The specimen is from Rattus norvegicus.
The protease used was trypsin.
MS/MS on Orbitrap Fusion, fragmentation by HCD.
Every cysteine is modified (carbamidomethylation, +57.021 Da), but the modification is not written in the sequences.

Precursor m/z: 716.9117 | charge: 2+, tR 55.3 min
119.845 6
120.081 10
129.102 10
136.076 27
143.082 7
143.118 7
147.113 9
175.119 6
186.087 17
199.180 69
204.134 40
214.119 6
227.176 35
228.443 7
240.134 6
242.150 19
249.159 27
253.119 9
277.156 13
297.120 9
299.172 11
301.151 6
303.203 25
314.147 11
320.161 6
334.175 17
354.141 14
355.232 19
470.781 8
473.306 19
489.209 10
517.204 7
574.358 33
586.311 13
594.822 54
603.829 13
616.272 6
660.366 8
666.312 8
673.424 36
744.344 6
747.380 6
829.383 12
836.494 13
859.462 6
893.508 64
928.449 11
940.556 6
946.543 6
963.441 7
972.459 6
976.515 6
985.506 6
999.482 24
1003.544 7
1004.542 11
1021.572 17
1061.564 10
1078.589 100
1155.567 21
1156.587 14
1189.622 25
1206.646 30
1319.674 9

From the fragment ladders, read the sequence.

Precursor m/z = 716.9117, charge = 2+, neutral mass = 1431.809 Da.

y ladder, starting at 19.018 for water plus a proton, read from the C-terminus:
y1 147.113: +128.095 = K
y2 204.134: +57.021 = G
y3 303.203: +99.069 = V
y5 473.306: +170.103 = tentatively A + V, or G + L/I, order unknown
y6 574.358: +101.052 = T
y7 673.424: +99.066 = V
y8 836.494: +163.070 = Y
y9 893.508: +57.014 = G
y10 1021.572: +128.064 = Q
y11 1078.589: +57.017 = G
y12 1206.646: +128.057 = Q
MH+ - last y ion: 226.17 = a mass that would fit L/I + L/I

The b series goes from the N-terminus, and its starting value is a proton (1.007):
b2 227.176: +226.169 = a mass that would fit L/I + L/I
b3 355.232: +128.056 = Q
b 859.462: +504.230 = a gap, not read here

What the steps support is [226.169 Da]QGQGYVT[170.103 Da]VGK; they leave the rest open.

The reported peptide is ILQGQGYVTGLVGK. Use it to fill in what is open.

IL weighs 226.168, for the gap of 226.169.
GL weighs 170.106, for the gap of 170.103.
Its calculated mass is 1431.809 Da, and the precursor gives 1431.809.

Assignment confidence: 99%
Assignments:
147.113  y1
204.134  y2
303.203  y3
473.306  y5
574.358  y6
673.424  y7
836.494  y8
893.508  y9
1021.572  y10
1078.589  y11
1206.646  y12
603.829  y12^2
660.366  y13^2
227.176  b2
355.232  b3
859.462  b8
129.102  y1-H2O
1003.544  y10-H2O
1004.542  y10-NH3
1061.564  y11-NH3
1189.622  y12-NH3
594.822  y12-H2O^2
199.180  a2
186.087  internal-QG
242.150  internal-LQ
299.172  internal-LQG
314.147  internal-QGQ
320.161  internal-GYV
136.076  immonium Y